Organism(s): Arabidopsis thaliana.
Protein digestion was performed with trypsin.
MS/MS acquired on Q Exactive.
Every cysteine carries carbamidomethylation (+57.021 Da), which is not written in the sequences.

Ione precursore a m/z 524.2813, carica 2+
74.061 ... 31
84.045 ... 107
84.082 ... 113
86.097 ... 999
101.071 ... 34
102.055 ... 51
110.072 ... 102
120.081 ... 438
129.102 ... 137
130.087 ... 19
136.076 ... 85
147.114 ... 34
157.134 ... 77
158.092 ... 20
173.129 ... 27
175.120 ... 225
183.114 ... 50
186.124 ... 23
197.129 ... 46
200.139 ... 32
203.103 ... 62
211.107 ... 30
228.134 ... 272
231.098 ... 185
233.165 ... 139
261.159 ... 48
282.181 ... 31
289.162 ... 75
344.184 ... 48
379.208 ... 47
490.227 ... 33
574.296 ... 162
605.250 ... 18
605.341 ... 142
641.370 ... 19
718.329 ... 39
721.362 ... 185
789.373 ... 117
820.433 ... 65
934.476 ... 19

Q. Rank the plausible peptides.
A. INVFGVENR, 0.99

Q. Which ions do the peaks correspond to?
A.
84.045: imm E-H2O
86.097: imm L/I
102.055: imm E
120.081: imm F
158.092: y1-NH3
175.120: y1
200.139: a2
211.107: b2-NH3
228.134: b2
289.162: y2
574.296: y5
721.362: y6
820.433: y7
934.476: y8

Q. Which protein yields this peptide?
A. Vacuolar protein sorting-associated protein 35B (VPS35B, F4I0P8), residues 631 to 639; it is shared, with other genes numbering 3.

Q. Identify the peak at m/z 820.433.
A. m/z 820.433: y7, the last 7 residues (VFGVENR), charge 1+.

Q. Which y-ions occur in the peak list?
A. y1, y2, y5, y6, y7 and y8.